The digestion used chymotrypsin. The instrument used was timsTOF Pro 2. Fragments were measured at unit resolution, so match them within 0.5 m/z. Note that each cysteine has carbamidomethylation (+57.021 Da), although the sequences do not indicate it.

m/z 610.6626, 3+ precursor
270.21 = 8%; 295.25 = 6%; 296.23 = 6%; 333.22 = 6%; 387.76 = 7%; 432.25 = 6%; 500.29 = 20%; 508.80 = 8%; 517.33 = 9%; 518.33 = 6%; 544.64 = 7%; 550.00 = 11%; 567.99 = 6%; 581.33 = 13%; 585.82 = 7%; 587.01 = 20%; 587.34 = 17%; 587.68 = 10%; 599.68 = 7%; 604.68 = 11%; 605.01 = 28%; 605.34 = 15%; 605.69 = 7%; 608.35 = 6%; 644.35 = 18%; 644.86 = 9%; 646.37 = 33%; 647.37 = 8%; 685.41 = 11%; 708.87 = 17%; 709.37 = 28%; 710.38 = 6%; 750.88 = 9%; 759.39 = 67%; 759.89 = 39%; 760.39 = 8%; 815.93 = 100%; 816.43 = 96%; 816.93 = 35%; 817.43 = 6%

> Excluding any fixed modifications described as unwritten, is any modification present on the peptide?
The answer is no.

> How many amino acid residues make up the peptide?
Number of residues: 17.

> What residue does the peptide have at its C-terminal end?
It is alanine (A).

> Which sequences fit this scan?
AKLTEAAEQNKEAIRSA
P(correct): 0.99

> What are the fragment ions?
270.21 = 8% ?; 295.25 = 6% b3-H2O; 296.23 = 6% b3-NH3; 333.22 = 6% y3; 387.76 = 7% y7^2+; 432.25 = 6% ?; 500.29 = 20% ?; 508.80 = 8% y9^2+; 517.33 = 9% y5; 518.33 = 6% ?; 544.64 = 7% ?; 550.00 = 11% ?; 567.99 = 6% ?; 581.33 = 13% ?; 585.82 = 7% ?; 587.01 = 20% y16^3+; 587.34 = 17% ?; 587.68 = 10% ?; 599.68 = 7% ?; 604.68 = 11% ?; 605.01 = 28% precursor-H2O^3+; 605.34 = 15% ?; 605.69 = 7% ?; 608.35 = 6% ?; 644.35 = 18% y12^2+; 644.86 = 9% ?; 646.37 = 33% y6; 647.37 = 8% y6 isotope; 685.41 = 11% b7; 708.87 = 17% y13^2+; 709.37 = 28% ?; 710.38 = 6% ?; 750.88 = 9% ?; 759.39 = 67% y14^2+; 759.89 = 39% ?; 760.39 = 8% ?; 815.93 = 100% y15^2+; 816.43 = 96% ?; 816.93 = 35% ?; 817.43 = 6% ?

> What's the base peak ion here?
The peak at m/z 815.93 is assigned to y15^2+, which represents the last 15 residues (LTEAAEQNKEAIRSA), charge 2+.

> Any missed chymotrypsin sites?
The enzyme failed to cut after L3, giving a count of 1.

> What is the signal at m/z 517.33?
Peak m/z 517.33 -> y5: the last 5 residues (AIRSA), charge 1+.